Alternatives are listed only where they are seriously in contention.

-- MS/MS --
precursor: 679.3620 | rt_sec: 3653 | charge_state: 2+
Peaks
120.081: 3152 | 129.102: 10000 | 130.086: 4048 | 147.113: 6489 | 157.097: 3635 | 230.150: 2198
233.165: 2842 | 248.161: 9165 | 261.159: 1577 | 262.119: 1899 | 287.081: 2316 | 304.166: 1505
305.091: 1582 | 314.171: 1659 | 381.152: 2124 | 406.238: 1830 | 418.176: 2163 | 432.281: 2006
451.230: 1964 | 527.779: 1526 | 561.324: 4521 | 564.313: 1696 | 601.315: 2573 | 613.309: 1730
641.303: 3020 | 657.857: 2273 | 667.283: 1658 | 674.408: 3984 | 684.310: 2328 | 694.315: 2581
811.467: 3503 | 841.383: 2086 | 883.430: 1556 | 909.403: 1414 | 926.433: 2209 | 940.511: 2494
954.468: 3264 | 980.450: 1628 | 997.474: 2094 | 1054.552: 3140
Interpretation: (carb)-LFNEHIEALTK [0.99]
Modifications: carbamylation on the N-terminus; Elemental formula: C61H96N16O19; Monoisotopic mass: 1356.7038 Da; Precursor error: +4.2 ppm; Intensity explained: 75%; Bonds covered: 10 of 10; Neutral mass: 1356.709 Da
Explained peaks:
120.081  immonium F
129.102  a1
130.086  y1-NH3
147.113  y1
157.097  b1
230.150  y2-H2O
248.161  y2
262.119  internal FN
304.166  b2
314.171  internal IEA
381.152  internal NEH
406.238  y7^2
432.281  y4
451.230  internal HIEA
527.779  y9^2
561.324  y5
601.315  y10^2
667.283  b5-NH3
674.408  y6
684.310  b5
811.467  y7
909.403  b7-NH3
926.433  b7
940.511  y8
980.450  b8-NH3
997.474  b8
1054.552  y9

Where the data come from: The sample material stems from Homo sapiens. The proteins underwent trypsin digestion. Peptides were fragmented with HCD.